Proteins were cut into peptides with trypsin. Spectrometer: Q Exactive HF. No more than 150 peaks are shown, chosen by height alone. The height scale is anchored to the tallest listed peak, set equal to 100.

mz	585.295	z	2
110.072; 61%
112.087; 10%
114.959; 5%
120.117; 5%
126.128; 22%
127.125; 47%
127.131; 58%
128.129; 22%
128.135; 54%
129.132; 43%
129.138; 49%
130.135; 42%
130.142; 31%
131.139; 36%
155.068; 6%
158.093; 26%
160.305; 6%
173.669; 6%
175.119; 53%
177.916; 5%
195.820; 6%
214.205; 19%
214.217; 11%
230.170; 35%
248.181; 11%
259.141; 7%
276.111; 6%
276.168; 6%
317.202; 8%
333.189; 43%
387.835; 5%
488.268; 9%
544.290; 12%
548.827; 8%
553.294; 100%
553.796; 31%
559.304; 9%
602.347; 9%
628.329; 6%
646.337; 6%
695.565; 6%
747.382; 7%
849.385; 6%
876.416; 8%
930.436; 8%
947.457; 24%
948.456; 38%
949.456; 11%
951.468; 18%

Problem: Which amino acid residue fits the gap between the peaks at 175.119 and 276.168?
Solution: Peak-to-peak difference 101.049; matches threonine (T), residue mass 101.048.

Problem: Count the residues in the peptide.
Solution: 9 residues in total.

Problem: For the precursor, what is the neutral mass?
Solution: It is 1168.575 Da, since (m/z − 1.00728) × 2 gives that value.

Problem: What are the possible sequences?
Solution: (+229.16)-SGNASTM(+15.99)TR, probability 99%

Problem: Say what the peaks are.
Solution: 553.294 p-CH4SO²⁺; 127.131 reporter; 128.135 reporter; 175.119 y1; 129.138 reporter; 127.125 reporter; 129.132 reporter; 130.135 reporter; 131.139 reporter; 230.170 intact tag; 130.142 reporter; 553.796 p-CH4SO²⁺+i; 158.093 y1-NH3; 128.129 reporter; 126.128 reporter; 112.087 immonium R-NH3; 488.268 b3; 559.304 b4; 876.416 b7-H2O; 317.202 b1; 747.382 b6; 259.141 y2-NH3; 628.329 b5-H2O; 276.168 y2; 646.337 b5

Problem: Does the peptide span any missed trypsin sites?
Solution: Zero.

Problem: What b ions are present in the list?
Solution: b1, b3, b4, b5 and b6.